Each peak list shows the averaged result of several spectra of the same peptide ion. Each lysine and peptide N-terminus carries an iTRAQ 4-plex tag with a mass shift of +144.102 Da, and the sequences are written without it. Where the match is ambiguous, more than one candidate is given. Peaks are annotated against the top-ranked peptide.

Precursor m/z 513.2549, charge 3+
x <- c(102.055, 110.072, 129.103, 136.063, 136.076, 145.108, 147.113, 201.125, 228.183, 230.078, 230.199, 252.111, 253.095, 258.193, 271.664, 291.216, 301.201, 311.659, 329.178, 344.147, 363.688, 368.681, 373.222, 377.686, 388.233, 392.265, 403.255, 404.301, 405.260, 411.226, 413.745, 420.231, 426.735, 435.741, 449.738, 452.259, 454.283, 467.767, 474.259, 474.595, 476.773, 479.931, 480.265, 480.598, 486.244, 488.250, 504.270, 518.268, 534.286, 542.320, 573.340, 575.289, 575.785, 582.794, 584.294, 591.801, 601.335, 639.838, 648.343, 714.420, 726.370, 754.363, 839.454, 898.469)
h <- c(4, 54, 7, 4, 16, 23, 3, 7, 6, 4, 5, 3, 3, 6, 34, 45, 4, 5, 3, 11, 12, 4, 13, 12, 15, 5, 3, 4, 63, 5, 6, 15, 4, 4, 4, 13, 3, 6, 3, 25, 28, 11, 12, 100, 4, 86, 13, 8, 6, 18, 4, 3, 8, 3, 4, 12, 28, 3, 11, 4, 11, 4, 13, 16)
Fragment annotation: {"480.598": "p-H3PO4^3+", "488.250": "b(3)", "405.260": "y(2)", "110.072": "Imm-H", "291.216": "y(1)", "271.664": "y(3)^2+", "601.335": "b(4)", "476.773": "y(7)-H3PO4^2+", "145.108": "tag ion", "542.320": "y(3)", "898.469": "b(7)-H3PO4", "388.233": "y(2)-NH3", "420.231": "y(6)-H3PO4^2+", "839.454": "y(6)-H3PO4", "373.222": "b(2)", "591.801": "y(9)-H3PO4^2+", "363.688": "y(5)-H3PO4^2+", "726.370": "y(5)-H3PO4", "344.147": "int(DDI)", "518.268": "b(8)-H3PO4^2+", "258.193": "b(1)", "534.286": "y(8)-H3PO4^2+", "230.199": "a(1)", "714.420": "b(5)", "573.340": "a(4)", "252.111": "int(HN)", "575.289": "b(9)-H3PO4^2+", "329.178": "y(4)^2+", "253.095": "int(DH)"}
Peptide candidates:
1) IDDIIS(ph)DHNK (prob. 0.99)
Modifications: phosphorylation on S6
Molecular formula: C57[13C]6H105N16[15N]2O24P
Monoisotopic mass: 1536.7429 Da
Explained intensity: 73%

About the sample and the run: Derived from Plasmodium falciparum. Fragmentation: HCD.